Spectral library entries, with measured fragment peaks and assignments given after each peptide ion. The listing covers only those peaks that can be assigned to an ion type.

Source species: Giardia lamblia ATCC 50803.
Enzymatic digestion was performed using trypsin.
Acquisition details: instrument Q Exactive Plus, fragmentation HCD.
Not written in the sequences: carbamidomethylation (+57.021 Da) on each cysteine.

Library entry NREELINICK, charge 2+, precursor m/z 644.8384
102.055 11 imm. E
129.102 65 y1-H2O
130.086 31 y1-NH3
133.043 55 imm. C(cam)
147.113 66 y1
289.133 15 y2-H2O
307.143 100 y2
420.227 16 y3
435.227 13 b7^2+
534.268 21 y4
636.324 29 parent-NH3^2+
642.320 28 b5
755.406 35 b6
869.447 69 b7
954.538 42 a8
982.534 50 b8
1142.564 11 b9
Confidence: near certain, 99%

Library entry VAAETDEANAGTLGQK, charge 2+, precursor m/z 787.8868
115.087 5 int(AA-CO)
129.103 52 y1-H2O
130.086 15 y1-NH3
131.082 3 int(GT-CO)
143.081 8 int(AA)
143.118 39 a2
147.113 26 y1
159.077 5 int(GT)
171.113 100 b2
173.092 13 int(AE-CO)
186.087 6 int(AN)
201.087 46 int(AE)
217.083 5 int(TD)
230.112 3 int(AGT)
242.150 59 b3
258.146 5 y2-NH3
272.123 16 int(AAE)
275.171 3 y2
302.134 14 int(AET)
315.132 3 int(EAN)
316.114 4 int(DEA)
332.192 32 y3
343.197 18 a4
344.157 4 int(NAGT)
346.124 6 int(ETD)
371.192 25 b4
373.173 4 int(AAET)
417.163 4 int(AETD)
445.277 17 y4
546.322 12 y5
603.350 38 y6
674.384 41 y7
693.827 7 y14-H2O^2+
716.313 4 b7
779.377 16 parent-NH3^2+
859.466 49 y9
988.509 33 y10
1085.512 5 y11-H2O
1086.503 7 y11-NH3
1103.528 47 y11
1186.560 5 y12-H2O
1204.583 85 y12
1333.630 17 y13
1404.656 13 y14
Confidence: near certain, 99%

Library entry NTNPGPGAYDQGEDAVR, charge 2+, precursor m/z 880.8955
136.076 3 imm. Y
155.081 4 int(PG)
175.119 8 y1
188.103 2 a2
198.088 6 b2-H2O
199.071 7 b2-NH3
212.103 5 int(NP)
216.098 37 b2
269.124 1 int(NPG)
274.188 1 y2
286.139 4 int(DAV)
309.156 3 int(PGPG)
312.130 4 b3-H2O
330.140 4 b3
345.225 9 y3
380.192 5 int(PGPGA)
460.251 4 y4
466.205 1 b5-H2O
467.190 4 b5-NH3
484.219 2 b5
504.206 3 int(PGAYD)
543.256 3 int(PGPGAY)
639.293 24 y12^2+
646.314 8 y6
667.801 11 y13^2+
692.305 2 b8-NH3
707.323 5 y14-H2O^2+
716.328 100 y14^2+
757.348 3 y7-NH3
764.842 1 y15-NH3^2+
765.339 2 y15-NH3^2+ iso1
773.350 4 y15^2+
773.854 5 y15^2+ iso1
774.374 15 y7
871.890 2 parent-H2O^2+
872.388 7 b9
889.403 10 y8
1052.464 17 y9
1123.502 5 y10
1180.531 5 y11
1277.576 28 y12
1334.601 11 y13
1431.650 34 y14
Confidence: near certain, 99%

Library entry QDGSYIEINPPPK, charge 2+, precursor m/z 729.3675
101.071 14 a1
102.055 4 imm. E
129.102 15 y1-H2O
130.086 7 y1-NH3
136.076 38 imm. Y
147.113 12 y1
195.113 6 int(PP)
215.138 6 int(IE-CO)
216.098 8 a2
226.082 8 b2-H2O
226.155 3 y2-H2O
227.066 11 b2-NH3
228.134 4 int(IN)
243.133 6 int(IE)
244.092 18 b2
244.165 16 y2
249.160 6 int(YI-CO)
277.154 4 int(YI)
283.103 4 b3-H2O
301.113 6 b3
323.206 3 y3-H2O
341.218 29 y3
357.177 3 int(EIN)
370.134 8 b4-H2O
371.119 16 b4-NH3
388.147 7 b4
420.260 4 y4-H2O
438.271 100 y4
533.198 7 b5-H2O
534.184 11 b5-NH3
535.286 8 y5-NH3
552.315 18 y5
647.265 6 b6-NH3
665.403 14 y6
720.362 32 parent-H2O^2+
775.325 7 b7-H2O
776.314 4 b7-NH3
793.346 3 b7
794.449 42 y7
888.418 5 b8-H2O
907.530 34 y8
1002.447 10 b9-H2O
1070.587 12 y9
1157.616 4 y10
1214.643 11 y11
1329.665 4 y12
Confidence: near certain, 99%

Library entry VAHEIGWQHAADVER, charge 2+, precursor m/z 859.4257
143.117 8 a2
171.113 7 b2
175.119 29 y1
209.103 9 int(AH)
249.097 6 int(HE-H2O)
267.109 23 int(HE)
290.161 3 b3-H2O
304.159 3 y2
308.171 61 b3
338.145 8 int(AHE)
362.182 3 int(HEI-H2O)
380.192 4 int(HEI)
403.230 38 y3
409.218 14 a4
437.214 88 b4
451.228 8 int(AHEI)
518.256 9 y4
522.305 12 a5
550.298 34 b5
589.293 14 y5
607.324 15 b6
641.320 7 y11^2+
660.332 19 y6
705.838 13 y12^2+
774.371 68 y13^2+
793.398 16 b7
797.394 41 y7
809.891 18 y14^2+
850.417 9 parent-H2O^2+
850.921 12 parent-H2O^2+ iso1
908.419 3 y8-NH3
921.461 12 b8
925.446 26 y8
1058.519 7 b9
1111.522 22 y9
1129.548 8 b10
1151.525 2 y10-NH3
1168.549 100 y10
1200.593 3 b11
1281.639 61 y11
1315.615 9 b12
1392.677 6 y12-H2O
1410.678 31 y12
1543.726 3 b14
Confidence: near certain, 99%

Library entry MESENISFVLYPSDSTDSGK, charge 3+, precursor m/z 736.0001
187.108 5 y2-NH3
233.096 6 a2
261.091 5 b2
291.166 7 y3
300.120 5 int(PSD)
406.196 5 y4
447.196 32 y9^2+
528.731 5 y10^2+
594.274 11 y6
603.229 9 int(PSDSTD)
687.277 4 b6-NH3
704.302 6 b6
709.298 7 y7
773.324 9 b7-H2O
791.331 3 b7
796.331 19 y8
875.372 10 y9-H2O
893.385 100 y9
920.372 7 b8-H2O
921.370 7 b8-NH3
938.387 12 b8
1019.445 6 b9-H2O
1020.435 8 b9-NH3
1037.453 13 b9
1056.447 27 y10
1150.547 4 b10
1169.539 10 y11
Confidence: near certain, 99%